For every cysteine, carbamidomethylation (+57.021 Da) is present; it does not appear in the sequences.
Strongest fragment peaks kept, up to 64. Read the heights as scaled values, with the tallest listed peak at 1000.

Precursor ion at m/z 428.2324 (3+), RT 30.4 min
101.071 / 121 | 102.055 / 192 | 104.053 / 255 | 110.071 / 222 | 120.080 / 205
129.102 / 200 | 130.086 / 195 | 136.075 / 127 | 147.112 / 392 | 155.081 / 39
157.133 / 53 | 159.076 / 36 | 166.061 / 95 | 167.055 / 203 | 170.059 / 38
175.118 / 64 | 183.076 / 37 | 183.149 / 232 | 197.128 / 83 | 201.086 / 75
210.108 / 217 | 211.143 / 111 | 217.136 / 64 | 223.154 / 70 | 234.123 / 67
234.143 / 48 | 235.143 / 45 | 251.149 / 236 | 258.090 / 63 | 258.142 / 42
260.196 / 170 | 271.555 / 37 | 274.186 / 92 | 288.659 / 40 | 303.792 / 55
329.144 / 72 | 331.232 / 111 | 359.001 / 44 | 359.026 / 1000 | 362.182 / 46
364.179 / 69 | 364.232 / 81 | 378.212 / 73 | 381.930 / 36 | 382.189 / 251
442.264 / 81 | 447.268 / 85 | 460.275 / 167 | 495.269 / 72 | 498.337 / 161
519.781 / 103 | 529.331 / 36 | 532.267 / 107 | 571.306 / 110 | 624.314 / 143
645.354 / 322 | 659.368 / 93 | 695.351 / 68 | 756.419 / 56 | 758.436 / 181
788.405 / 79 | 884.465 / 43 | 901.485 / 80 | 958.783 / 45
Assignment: MIHIEAQEAIK
Confidence: 99%
Modifications: none | Elemental formula: C56H95N15O17S | Precursor error: +0.2 ppm | Intensity explained: 42% | Backbone bonds with an ion: 9 of 10 | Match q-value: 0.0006 | Measured neutral mass: 1281.675 Da
Assignments:
101.071 / 121 (imm Q) | 102.055 / 192 (imm E) | 104.053 / 255 (imm M) | 110.071 / 222 (imm H) | 120.080 / 205 (?)
129.102 / 200 (y1-H2O) | 130.086 / 195 (y1-NH3) | 136.075 / 127 (?) | 147.112 / 392 (y1) | 155.081 / 39 (?)
157.133 / 53 (?) | 159.076 / 36 (?) | 166.061 / 95 (?) | 167.055 / 203 (?) | 170.059 / 38 (?)
175.118 / 64 (?) | 183.076 / 37 (?) | 183.149 / 232 (?) | 197.128 / 83 (?) | 201.086 / 75 (?)
210.108 / 217 (?) | 211.143 / 111 (?) | 217.136 / 64 (a2) | 223.154 / 70 (?) | 234.123 / 67 (?)
234.143 / 48 (?) | 235.143 / 45 (?) | 251.149 / 236 (?) | 258.090 / 63 (?) | 258.142 / 42 (?)
260.196 / 170 (y2) | 271.555 / 37 (?) | 274.186 / 92 (?) | 288.659 / 40 (?) | 303.792 / 55 (?)
329.144 / 72 (int(EAQ)) | 331.232 / 111 (y3) | 359.001 / 44 (?) | 359.026 / 1000 (?) | 362.182 / 46 (?)
364.179 / 69 (b3-H2O) | 364.232 / 81 (int(IHI)) | 378.212 / 73 (?) | 381.930 / 36 (?) | 382.189 / 251 (b3)
442.264 / 81 (y4-H2O) | 447.268 / 85 (?) | 460.275 / 167 (y4) | 495.269 / 72 (b4) | 498.337 / 161 (?)
519.781 / 103 (y9²⁺) | 529.331 / 36 (?) | 532.267 / 107 (?) | 571.306 / 110 (y5-NH3) | 624.314 / 143 (b5)
645.354 / 322 (?) | 659.368 / 93 (y6) | 695.351 / 68 (b6) | 756.419 / 56 (?) | 758.436 / 181 (?)
788.405 / 79 (y7) | 884.465 / 43 (y8-NH3) | 901.485 / 80 (?) | 958.783 / 45 (?)

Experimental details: The sample was sourced from Actinia fragacea. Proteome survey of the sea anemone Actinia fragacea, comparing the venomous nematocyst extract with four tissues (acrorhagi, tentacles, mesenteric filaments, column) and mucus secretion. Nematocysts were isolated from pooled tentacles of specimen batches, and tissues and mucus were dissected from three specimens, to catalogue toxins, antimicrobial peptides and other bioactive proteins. Recorded for this sample: extract: SDT buffer protein extract, trypsin digest. The proteins underwent trypsin digestion. Measured on Q Exactive HF (HCD).